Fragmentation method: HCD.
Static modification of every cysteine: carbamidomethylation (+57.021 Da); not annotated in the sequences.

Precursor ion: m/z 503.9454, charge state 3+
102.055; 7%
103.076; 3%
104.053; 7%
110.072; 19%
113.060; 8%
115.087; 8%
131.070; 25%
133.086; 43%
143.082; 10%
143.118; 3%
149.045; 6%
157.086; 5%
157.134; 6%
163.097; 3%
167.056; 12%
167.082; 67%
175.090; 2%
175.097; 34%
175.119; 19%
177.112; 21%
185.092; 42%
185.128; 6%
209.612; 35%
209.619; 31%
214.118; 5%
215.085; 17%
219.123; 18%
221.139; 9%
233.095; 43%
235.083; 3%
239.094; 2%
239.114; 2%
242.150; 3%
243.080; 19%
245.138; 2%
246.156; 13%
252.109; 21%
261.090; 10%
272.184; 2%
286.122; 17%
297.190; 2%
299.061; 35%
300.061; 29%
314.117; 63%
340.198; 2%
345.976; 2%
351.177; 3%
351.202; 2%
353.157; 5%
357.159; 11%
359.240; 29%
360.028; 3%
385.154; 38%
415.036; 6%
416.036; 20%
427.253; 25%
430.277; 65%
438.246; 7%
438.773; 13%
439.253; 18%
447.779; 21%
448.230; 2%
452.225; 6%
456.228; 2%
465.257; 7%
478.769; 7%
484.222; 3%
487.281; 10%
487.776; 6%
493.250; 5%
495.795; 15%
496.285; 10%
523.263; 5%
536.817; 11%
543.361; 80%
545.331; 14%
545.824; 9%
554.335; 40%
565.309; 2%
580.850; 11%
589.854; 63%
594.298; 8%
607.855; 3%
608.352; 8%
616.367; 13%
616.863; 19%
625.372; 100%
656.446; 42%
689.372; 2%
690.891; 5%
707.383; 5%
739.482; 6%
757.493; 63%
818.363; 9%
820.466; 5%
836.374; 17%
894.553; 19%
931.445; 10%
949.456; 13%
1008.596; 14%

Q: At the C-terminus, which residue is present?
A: Arginine, i.e. R.

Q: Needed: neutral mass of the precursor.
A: 1508.814 Da = 3 × (m/z − 1.00728).

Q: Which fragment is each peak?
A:
175.119  y1
246.156  y2
359.240  y3
430.277  y4
543.361  y5
272.184  y5++
656.446  y6
757.493  y7
894.553  y8
447.779  y8++
1008.596  y9
554.335  y10++
589.854  y11++
625.372  y12++
690.891  y13++
261.090  b2
739.482  y7-H2O
438.773  y8-H2O++
495.795  y9-H2O++
496.285  y9-NH3++
545.331  y10-H2O++
545.824  y10-NH3++
580.850  y11-H2O++
616.367  y12-H2O++
616.863  y12-NH3++
243.080  b2-H2O
314.117  b3-H2O
385.154  b4-H2O
484.222  b5-H2O
836.374  b8-H2O
949.456  b9-H2O
102.055  a1
233.095  a2
115.087  internal-AA-CO
143.082  internal-AA
157.134  internal-LA-CO
185.128  internal-LA
214.118  internal-VN
239.114  internal-HT
242.150  internal-AAV
252.109  internal-NH
351.177  internal-VNH
353.157  internal-NHT
452.225  internal-VNHT
104.053  imm M
110.072  imm H

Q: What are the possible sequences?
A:
#1 EMAAVNHTILALAR: 99%

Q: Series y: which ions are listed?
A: y1, y2, y3, y4, y5, y6, y7, y8, y9, y10, y11, y12 and y13.

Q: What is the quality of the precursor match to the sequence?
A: The error is +0.7 ppm, given a calculated m/z of 503.9451.

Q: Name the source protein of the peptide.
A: Homeobox-containing protein 1 (HMBOX1, Q6NT76), residues 393 to 406.